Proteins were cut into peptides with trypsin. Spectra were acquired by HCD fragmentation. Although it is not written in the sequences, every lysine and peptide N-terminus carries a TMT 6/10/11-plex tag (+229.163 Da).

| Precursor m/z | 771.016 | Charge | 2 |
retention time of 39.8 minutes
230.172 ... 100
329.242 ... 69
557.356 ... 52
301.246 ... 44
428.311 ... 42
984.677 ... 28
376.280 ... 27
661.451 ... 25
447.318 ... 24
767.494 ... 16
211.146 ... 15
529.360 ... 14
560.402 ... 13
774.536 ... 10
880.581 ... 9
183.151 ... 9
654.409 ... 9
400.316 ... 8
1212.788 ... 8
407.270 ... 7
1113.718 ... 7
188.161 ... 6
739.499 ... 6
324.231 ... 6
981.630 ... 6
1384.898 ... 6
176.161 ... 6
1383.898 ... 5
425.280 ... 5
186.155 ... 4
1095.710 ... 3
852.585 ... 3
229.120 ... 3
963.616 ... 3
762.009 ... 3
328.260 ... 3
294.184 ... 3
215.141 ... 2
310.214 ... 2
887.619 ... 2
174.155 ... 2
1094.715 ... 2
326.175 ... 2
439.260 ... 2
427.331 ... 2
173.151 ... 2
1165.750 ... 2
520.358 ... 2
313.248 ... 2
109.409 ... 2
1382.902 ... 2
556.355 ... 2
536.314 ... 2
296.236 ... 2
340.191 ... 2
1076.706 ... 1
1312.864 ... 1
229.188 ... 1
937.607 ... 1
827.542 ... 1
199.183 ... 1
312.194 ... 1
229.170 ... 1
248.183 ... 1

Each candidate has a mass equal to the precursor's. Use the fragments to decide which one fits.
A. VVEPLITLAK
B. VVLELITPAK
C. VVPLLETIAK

It's A: VVEPLITLAK. Per candidate, the matched b and y ions number 18 for A, 9 for B and 13 for C.

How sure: almost certain
Fragment ions: 376.280 y1; 447.318 y2; 560.402 y3; 661.451 y4; 774.536 y5; 887.619 y6; 984.677 y7; 1113.718 y8; 1212.788 y9; 329.242 b1; 428.311 b2; 557.356 b3; 654.409 b4; 767.494 b5; 880.581 b6; 981.630 b7; 1094.715 b8; 1165.750 b9; 1095.710 y8-H2O; 963.616 b7-H2O; 1076.706 b8-H2O; 301.246 a1; 400.316 a2; 529.360 a3; 739.499 a5; 852.585 a6; 762.009 prec-H2O++; 183.151 internal PL-CO; 211.146 internal PL; 215.141 internal IT; 229.120 internal VE; 324.231 internal PLI; 326.175 internal VEP; 340.191 internal EPL; 425.280 internal PLIT; 439.260 internal VEPL; 230.172 intact tag